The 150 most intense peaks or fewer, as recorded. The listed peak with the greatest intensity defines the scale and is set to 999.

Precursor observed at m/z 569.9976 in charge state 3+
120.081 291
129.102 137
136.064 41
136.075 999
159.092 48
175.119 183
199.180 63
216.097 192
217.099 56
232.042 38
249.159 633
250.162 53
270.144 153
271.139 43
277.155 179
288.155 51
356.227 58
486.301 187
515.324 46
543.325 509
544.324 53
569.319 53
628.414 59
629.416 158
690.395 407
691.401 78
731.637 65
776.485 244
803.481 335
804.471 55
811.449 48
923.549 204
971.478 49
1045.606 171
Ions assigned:
Imm-F	120.081
Imm-Y	136.075
y1	175.119
a2	249.159
a2 13C	250.162
internal-TSV-H2O	270.144
b2	277.155
internal-TSV	288.155
internal-K[GG]L	356.227
y4	486.301
y5	543.325
y5 13C	544.324
y6	690.395
y6 13C	691.401
y7	803.481
y8	1045.606
Sequence: YLTSVVK[GG]LFGPLTR (confidence 99%)
Modified residues: a diglycine remnant of ubiquitin on K7
Precursor mass error: -0.6 ppm
Intensity explained: 73%
Cleavages seen: 7 of 13
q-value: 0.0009
From protein: Cytochrome b-245 light chain (Cyba, Q61462)
Residues the ladder does not order: Y1-L2, T3-V6, P11-T13

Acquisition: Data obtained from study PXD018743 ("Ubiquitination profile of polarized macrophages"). The sample originates from Mus musculus. The sample: material: macrophages; treatment: vehicle (PBS); extract: K-ε-GG ubiquitin remnant peptide enrichment. The sample was digested using trypsin. Fragmentation was carried out by HCD, with Q Exactive as the instrument.